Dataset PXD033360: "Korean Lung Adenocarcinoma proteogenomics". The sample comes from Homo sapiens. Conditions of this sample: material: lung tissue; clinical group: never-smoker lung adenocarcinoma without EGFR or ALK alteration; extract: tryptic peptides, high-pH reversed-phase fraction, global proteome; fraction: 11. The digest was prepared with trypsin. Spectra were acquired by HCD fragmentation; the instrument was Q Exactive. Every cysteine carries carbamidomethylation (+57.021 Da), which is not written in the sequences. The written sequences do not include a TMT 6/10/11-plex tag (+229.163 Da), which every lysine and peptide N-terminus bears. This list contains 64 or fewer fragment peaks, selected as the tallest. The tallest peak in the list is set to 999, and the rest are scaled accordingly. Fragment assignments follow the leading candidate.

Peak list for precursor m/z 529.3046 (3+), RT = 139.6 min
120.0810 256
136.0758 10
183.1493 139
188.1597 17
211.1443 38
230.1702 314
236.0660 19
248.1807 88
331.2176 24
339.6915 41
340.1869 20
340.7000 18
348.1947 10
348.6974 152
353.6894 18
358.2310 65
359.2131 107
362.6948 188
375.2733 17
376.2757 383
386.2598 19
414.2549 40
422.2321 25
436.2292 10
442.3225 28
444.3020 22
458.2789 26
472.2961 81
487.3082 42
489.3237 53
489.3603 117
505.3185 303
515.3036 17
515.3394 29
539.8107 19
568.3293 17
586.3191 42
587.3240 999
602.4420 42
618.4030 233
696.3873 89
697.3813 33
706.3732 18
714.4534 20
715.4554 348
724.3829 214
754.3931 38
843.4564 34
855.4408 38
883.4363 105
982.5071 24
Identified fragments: y1 (376.2757), y2 (505.3185), y3 (618.4030), y4 (715.4554), y4++ (358.2310), b1 (359.2131), b2 (472.2961), b3 (587.3240), b4 (724.3829), b4++ (362.6948), b5++ (436.2292), y2-H2O (487.3082), b4-H2O (706.3732), b4-H2O++ (353.6894), a1 (331.2176), a2 (444.3020), a4 (696.3873), internal-PL-CO (183.1493), internal-PL (211.1443), internal-PLE (340.1869), immonium F (120.0810), tag ion (230.1702)
Assignment: ELDHFPLEK
Chance of being right: 0.99
PTMs: only the fixed ones; Formula: C68[13C]8H118N14[15N]2O20; Monoisotopic mass: 1584.8917 Da; Precursor error: +0.1 ppm; Bond coverage: 8 of 8; Protein: Ferrochelatase, mitochondrial (FECH, P22830); Residues: 244-252